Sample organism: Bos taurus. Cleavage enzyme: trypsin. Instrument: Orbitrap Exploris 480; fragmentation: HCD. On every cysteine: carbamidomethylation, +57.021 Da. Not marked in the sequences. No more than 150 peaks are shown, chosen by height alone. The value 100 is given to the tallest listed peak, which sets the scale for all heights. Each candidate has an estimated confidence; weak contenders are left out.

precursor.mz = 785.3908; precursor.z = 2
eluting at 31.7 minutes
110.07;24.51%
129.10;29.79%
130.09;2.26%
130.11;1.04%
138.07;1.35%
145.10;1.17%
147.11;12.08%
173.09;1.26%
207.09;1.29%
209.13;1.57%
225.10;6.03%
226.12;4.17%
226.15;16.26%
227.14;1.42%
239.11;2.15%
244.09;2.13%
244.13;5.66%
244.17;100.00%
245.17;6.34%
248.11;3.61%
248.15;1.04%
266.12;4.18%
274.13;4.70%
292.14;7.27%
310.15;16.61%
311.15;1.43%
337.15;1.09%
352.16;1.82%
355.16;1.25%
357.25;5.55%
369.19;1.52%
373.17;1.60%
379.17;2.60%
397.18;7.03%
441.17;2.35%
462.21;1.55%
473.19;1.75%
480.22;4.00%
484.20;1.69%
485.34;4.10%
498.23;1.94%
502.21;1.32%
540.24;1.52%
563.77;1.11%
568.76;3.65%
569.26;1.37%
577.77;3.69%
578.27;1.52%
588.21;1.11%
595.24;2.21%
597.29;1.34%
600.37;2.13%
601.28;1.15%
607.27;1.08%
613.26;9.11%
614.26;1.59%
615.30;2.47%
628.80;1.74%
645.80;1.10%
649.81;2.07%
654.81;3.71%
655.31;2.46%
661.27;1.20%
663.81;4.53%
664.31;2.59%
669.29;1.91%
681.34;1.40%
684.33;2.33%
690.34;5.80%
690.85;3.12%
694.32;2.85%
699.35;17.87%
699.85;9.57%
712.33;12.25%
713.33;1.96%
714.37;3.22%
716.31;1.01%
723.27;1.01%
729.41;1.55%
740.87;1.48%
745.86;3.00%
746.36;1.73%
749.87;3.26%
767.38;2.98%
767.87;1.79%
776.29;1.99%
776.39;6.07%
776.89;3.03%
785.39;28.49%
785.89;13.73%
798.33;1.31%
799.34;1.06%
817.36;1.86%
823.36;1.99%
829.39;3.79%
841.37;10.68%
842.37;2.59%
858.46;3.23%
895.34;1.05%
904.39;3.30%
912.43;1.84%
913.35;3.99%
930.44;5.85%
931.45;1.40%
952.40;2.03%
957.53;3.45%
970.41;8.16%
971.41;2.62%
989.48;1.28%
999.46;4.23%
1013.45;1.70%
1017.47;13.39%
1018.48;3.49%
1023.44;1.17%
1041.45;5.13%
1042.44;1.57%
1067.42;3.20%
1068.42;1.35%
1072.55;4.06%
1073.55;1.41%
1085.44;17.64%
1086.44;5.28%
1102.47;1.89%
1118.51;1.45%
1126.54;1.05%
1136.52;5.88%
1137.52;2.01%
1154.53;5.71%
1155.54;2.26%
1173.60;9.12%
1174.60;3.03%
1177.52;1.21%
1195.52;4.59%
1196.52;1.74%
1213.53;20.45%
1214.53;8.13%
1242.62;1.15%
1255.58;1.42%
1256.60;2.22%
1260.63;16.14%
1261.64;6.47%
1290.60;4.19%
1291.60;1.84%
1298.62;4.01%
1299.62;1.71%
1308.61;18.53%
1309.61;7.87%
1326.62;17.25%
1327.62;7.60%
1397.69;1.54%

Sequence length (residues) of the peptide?
Residue count: 14.

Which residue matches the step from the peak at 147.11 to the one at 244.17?
Difference 97.06, in line with proline (P) (residue mass 97.05).

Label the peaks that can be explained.
147.11: y_1 +K, 244.17: y_2 +P, 357.25: y_3 +I, 485.34: y_4 +K, 600.37: y_5 +D, 729.41: y_6 +E, 858.46: y_7 +E, 957.53: y_8 +V, 1072.55: y_9 +D, 1173.60: y_10 +T, 1260.63: y_11 +S, 1397.69: y_12 +H, 699.35: y_12^2+, 749.87: y_13^2+ +T, 173.09: b_2 +AT, 310.15: b_3 +H, 397.18: b_4 +S, 498.23: b_5 +T, 613.26: b_6 +D, 712.33: b_7 +V, 841.37: b_8 +E, 970.41: b_9 +E, 1085.44: b_10 +D, 1213.53: b_11 +K, 607.27: b_11^2+, 1326.62: b_12 +I, 663.81: b_12^2+, 129.10: y_1-H2O, 130.09: y_1-NH3, 226.15: y_2-H2O, 227.14: y_2-NH3, 1242.62: y_11-H2O, 690.34: y_12-H2O^2+, 740.87: y_13-H2O^2+, 292.14: b_3-H2O, 379.17: b_4-H2O, 480.22: b_5-H2O, 595.24: b_6-H2O, 694.32: b_7-H2O, 823.36: b_8-H2O, 952.40: b_9-H2O, 1067.42: b_10-H2O, 1195.52: b_11-H2O, 1308.61: b_12-H2O, 654.81: b_12-H2O^2+, 145.10: a_2, 369.19: a_4, 684.33: a_7, 1298.62: a_12, 776.39: p-H2O^2+, 785.39: p^2+, 207.09: internal HS-H2O, 225.10: internal HS, 239.11: internal TH, 244.13: internal DK, 355.16: internal EDK-H2O, 373.17: internal EDK, 441.17: internal HSTD, 473.19: internal DVEE, 502.21: internal EEDK, 110.07: immonium H, 130.11: y_1-H2O 13C, 245.17: y_2 13C, 311.15: b_3 13C, 614.26: b_6 13C, 655.31: b_12-H2O^2+ 13C, 664.31: b_12^2+ 13C, 690.85: y_12-H2O^2+ 13C, 699.85: y_12^2+ 13C, 713.33: b_7 13C, 776.89: p-H2O^2+ 13C, 785.89: p^2+ 13C, 842.37: b_8 13C, 971.41: b_9 13C, 1068.42: b_10-H2O 13C, 1073.55: y_9 13C, 1086.44: b_10 13C, 1174.60: y_10 13C, 1196.52: b_11-H2O 13C, 1214.53: b_11 13C, 1261.64: y_11 13C, 1299.62: a_12 13C, 1309.61: b_12-H2O 13C, 1327.62: b_12 13C

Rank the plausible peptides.
ATHSTDVEEDKIPK
Posterior probability: 0.99

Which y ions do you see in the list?
y1, y2, y3, y4, y5, y6, y7, y8, y9, y10, y11, y12 and y13.

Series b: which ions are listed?
b2, b3, b4, b5, b6, b7, b8, b9, b10, b11 and b12.

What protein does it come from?
S-arrestin (SAG, P08168), residues 153 to 166.